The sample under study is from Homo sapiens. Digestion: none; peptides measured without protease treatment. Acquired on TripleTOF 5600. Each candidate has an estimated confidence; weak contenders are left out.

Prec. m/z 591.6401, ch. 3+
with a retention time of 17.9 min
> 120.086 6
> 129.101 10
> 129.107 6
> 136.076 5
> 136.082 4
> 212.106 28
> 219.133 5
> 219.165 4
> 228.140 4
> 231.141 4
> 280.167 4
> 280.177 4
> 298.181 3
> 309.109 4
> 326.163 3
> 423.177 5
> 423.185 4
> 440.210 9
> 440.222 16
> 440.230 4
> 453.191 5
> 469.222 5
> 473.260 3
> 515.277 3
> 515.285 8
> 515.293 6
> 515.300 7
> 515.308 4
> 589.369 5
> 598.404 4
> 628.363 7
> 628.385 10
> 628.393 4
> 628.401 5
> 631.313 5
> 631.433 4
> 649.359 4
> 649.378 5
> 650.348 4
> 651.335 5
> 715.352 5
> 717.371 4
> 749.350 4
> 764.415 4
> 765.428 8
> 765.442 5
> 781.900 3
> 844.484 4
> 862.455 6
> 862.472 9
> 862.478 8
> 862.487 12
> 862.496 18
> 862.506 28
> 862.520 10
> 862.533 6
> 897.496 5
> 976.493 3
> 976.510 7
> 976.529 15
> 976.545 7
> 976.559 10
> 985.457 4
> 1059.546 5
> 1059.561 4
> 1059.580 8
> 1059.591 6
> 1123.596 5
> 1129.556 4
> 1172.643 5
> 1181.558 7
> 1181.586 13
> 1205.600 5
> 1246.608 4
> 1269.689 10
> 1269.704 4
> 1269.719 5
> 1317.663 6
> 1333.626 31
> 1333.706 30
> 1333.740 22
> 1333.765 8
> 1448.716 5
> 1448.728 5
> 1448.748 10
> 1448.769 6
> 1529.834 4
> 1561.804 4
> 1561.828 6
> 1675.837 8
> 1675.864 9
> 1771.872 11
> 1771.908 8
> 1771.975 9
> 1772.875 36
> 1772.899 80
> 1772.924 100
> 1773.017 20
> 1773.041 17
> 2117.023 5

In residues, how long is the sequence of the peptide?
A total of 16 residues.

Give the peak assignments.
ion	m/z
y5	515.293
y6 +I	628.385
y7 +H	765.442
y8 +P	862.487
y9 +N	976.529
y12 +PLM(+15.99)	1333.706
y13 +D	1448.728
y14 +L	1561.804
y15 +N	1675.864
b2 +PN	212.106
b4 +LD	440.210
b6 +PL	650.348
y8-H2O	844.484
y10-CH4SO	1059.561
y12-CH4SO	1269.704
b4-NH3	423.185
parent	1772.899

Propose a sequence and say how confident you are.
PNLDPLM(+15.99)NPHIRVGPS
Conf.: 99%

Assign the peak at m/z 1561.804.
The ion y14 accounts for m/z 1561.804: the last 14 residues (LDPLMNPHIRVGPS), charge 1+.

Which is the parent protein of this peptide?
Zinc finger protein-like 1 (ZFPL1, O95159), residues 295 to 310.